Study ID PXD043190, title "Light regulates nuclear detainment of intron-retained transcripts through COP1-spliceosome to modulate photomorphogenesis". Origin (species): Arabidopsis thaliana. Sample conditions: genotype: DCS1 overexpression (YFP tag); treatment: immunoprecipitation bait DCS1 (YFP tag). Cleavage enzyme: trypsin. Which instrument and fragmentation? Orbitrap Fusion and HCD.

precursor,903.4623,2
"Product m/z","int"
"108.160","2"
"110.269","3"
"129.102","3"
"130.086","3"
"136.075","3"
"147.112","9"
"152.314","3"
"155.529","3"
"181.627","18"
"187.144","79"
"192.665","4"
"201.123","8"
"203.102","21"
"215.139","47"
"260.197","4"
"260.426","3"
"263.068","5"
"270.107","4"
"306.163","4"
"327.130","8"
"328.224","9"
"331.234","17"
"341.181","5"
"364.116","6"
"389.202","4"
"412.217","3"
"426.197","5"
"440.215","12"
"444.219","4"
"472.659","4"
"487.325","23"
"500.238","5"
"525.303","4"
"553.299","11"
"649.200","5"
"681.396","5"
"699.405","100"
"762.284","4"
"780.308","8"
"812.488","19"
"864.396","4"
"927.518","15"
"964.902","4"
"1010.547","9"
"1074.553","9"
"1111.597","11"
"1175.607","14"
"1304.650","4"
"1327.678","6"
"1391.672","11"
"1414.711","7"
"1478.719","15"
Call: TILSSETM[+15.9949]DIPDGVAIK
How sure: confident, 99%
Elemental formula: C77H132N18O29S
Precursor mass error: -1.5 ppm
Share of listed intensity explained: 78%
Residues whose order the peaks leave open: T1-I2, P11-D12, G13-V14
Fragment annotation: 147.112 (y1+); 260.197 (y2+); 331.234 (y3+); 487.325 (y5+); 699.405 (y7+); 812.488 (y8+); 927.518 (y9+); 1074.553 (y10+); 1175.607 (y11+); 1304.650 (y12+); 1391.672 (y13+); 1478.719 (y14+); 215.139 (b2+); 328.224 (b3+); 129.102 (y1-H2O+); 130.086 (y1-NH3+); 681.396 (y7-H2O+); 1010.547 (y10-CH4SO+); 1111.597 (y11-CH4SO+); 1327.678 (y13-CH4SO+); 1414.711 (y14-CH4SO+); 187.144 (a2+); 201.123 (internal LS); 263.068 (internal M[+15.9949]D); 270.107 (internal PDG); 364.116 (internal TM[+15.9949]D); 440.215 (internal PDGVA); 553.299 (internal PDGVAI)